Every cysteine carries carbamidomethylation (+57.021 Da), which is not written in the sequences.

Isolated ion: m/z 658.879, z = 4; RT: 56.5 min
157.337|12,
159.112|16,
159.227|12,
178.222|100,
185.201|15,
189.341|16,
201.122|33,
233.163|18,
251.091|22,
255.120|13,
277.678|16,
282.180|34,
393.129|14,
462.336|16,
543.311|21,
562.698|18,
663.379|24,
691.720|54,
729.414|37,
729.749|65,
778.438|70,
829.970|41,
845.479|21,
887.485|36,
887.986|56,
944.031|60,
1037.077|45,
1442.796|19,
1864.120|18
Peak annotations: 159.112 a(2) | 201.122 internal SI | 282.180 b(3)-H2O | 691.720 y(20)^3+ | 778.438 y(22)^3+ | 829.970 y(16)^2+ | 887.485 y(17)^2+ | 887.986 y(17)^2+ isotope | 944.031 y(18)^2+ | 1037.077 y(20)^2+
Match: VSIFLSVLDAHVQRAPIGGEVVAVR (fairly confident, 90%)
Formula: C119H198N34O33
Calculated monoisotopic mass: 2631.4861 Da
Share of listed intensity explained: 48%
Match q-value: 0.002
Observed mass: 2631.487 Da

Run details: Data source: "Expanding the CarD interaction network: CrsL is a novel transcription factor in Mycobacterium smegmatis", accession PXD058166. The sample was prepared from Mycolicibacterium smegmatis. Recorded for this sample: material: cells; genotype: CarD-FLAG; treatment: anhydrotetracycline induction; dose: 1 ng/mL anhydrotetracycline; time: stationary phase (24 h); medium: Middlebrook 7H9 with 0.2% glycerol and 0.05% Tween 80; extract: anti-FLAG immunoprecipitation eluate. The protein sample was treated with trypsin for digestion. These are HCD spectra acquired on Orbitrap Fusion Lumos.